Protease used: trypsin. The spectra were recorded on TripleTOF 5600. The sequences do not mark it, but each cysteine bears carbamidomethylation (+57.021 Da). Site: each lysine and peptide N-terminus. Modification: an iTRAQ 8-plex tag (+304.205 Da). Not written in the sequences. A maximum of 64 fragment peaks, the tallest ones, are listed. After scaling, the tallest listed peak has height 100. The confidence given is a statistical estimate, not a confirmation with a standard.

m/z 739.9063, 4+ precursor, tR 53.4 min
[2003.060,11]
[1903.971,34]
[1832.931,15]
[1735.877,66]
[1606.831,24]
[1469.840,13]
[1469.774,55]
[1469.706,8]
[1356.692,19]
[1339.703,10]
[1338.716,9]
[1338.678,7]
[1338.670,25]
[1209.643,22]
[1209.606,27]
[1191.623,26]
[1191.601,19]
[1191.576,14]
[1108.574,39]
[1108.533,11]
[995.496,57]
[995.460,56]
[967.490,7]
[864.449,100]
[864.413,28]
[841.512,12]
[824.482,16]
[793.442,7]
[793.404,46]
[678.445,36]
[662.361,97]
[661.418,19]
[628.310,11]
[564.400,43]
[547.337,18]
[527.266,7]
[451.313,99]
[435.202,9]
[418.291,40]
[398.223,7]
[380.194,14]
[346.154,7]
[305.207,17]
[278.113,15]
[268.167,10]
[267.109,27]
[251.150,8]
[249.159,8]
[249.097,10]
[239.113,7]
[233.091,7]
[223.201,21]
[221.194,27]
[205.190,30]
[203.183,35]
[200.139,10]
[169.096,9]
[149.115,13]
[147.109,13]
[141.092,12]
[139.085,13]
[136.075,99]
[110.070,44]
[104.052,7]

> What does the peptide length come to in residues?
Residue count: 20.

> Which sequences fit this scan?
IEDMAMLTFLHEPAVLYNLK
Confidence: high

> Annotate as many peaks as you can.
864.449: b_5, 136.075: Y immonium, 451.313: y_1, 662.361: b_3, 1735.877: b_12, 995.496: b_6, 1469.774: b_10, 793.404: b_4, 110.070: H immonium, 564.400: y_2, 418.291: b_1, 1108.574: b_7, 678.445: y_3, 1903.971: b_14, 1209.606: b_8, 267.109: internal HE, 1338.670: b_9-H2O, 1606.831: b_11, 1191.601: b_8-H2O, 1356.692: b_9, 661.418: y_3-NH3, 547.337: b_2, 824.482: y_4-NH3, 1832.931: b_13, 278.113: internal YN, 380.194: internal LHE, 1469.840: y_10-H2O, 841.512: y_4, 2003.060: b_15, 249.097: internal HE-H2O, 268.167: internal PAV, 169.096: internal PA, 435.202: internal HEPA, 251.150: internal LH, 239.113: internal HE-CO, 398.223: internal FLH, 967.490: a_6, 527.266: internal FLHE, 104.052: M immonium

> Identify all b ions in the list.
b1, b2, b3, b4, b5, b6, b7, b8, b9, b10, b11, b12, b13, b14 and b15.

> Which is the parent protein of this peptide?
Myosin-7 (MYH7, A0ABI7YM36), residues 87 to 106.

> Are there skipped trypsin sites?
It has none.

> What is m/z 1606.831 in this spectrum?
Peak at m/z 1606.831, assigned b_11: the first 11 residues (IEDMAMLTFLH), charge 1+.